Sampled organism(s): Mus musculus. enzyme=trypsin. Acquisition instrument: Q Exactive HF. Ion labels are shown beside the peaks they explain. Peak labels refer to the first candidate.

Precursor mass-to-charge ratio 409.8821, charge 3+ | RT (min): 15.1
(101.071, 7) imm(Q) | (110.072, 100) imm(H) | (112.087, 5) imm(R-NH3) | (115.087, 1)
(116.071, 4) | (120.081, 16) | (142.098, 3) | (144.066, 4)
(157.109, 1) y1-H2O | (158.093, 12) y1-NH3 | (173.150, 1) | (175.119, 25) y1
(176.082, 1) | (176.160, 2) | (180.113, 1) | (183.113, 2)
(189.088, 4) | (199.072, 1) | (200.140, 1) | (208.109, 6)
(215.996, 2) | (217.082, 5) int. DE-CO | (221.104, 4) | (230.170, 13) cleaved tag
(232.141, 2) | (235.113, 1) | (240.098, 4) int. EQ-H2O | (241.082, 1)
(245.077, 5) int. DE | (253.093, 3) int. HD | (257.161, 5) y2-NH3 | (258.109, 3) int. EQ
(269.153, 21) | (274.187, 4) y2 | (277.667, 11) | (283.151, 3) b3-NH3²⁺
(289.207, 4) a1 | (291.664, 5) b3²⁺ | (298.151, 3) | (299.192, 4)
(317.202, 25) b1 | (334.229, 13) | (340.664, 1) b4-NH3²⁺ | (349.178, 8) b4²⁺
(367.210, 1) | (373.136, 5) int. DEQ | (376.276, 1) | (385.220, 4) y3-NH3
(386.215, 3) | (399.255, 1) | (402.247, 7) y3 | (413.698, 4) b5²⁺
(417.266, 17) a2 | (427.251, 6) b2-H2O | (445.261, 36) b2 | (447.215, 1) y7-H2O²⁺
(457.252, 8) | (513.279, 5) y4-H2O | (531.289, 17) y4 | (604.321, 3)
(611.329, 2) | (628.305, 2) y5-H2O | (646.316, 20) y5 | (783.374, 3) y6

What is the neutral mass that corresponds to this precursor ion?
1226.624 Da, calculated as (m/z − 1.00728) × 3.

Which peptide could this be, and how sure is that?
(tmt)-SQHDEQVR
Posterior probability: 0.99

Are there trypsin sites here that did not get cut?
None.

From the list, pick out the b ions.
b1, b2, b3, b4 and b5.